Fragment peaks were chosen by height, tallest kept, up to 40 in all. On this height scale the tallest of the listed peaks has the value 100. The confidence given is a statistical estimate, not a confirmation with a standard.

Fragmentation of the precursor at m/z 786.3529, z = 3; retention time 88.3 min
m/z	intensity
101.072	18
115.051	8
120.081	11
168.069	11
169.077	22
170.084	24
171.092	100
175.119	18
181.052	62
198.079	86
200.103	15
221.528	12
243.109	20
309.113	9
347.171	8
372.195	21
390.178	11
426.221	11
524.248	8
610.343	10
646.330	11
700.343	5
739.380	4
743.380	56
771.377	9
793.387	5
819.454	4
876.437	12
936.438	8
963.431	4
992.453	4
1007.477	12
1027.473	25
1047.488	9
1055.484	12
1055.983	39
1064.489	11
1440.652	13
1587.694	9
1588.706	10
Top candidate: [Carbamyl]-WQQGNIFSC[Carbamidomethyl]SVMHEALHNR
Assignment confidence: 90%
Modifications: carbamylation on the N-terminus and carbamidomethylation on C9 | Calculated mass: 2356.0590 Da | Precursor mass error: -9.4 ppm | Explained intensity: 26% | Bonds covered: 10 of 18 | Protein: Immunoglobulin heavy constant gamma 3 (IGHG3, P01860) | Residues whose order the peaks leave open: G4-I6, S8-V11, A15-L16, H17-N18
Marked peaks: 101.072 imm Q, 120.081 imm F, 175.119 y1, 426.221 y3, 610.343 y5, 739.380 y6, 876.437 y7, 936.438 y16 2+, 1007.477 y8, 1055.484 y18-H2O 2+, 1055.983 y18-NH3 2+, 1064.489 y18 2+, 1440.652 y12, 1587.694 y13, 1588.706 y13 iso1

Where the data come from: The material is from Homo sapiens. Sample conditions: material: liver tissue; method: LC-MS/MS, Q Exactive HF. Proteolytic enzyme: trypsin. Tandem mass spectra were obtained by HCD.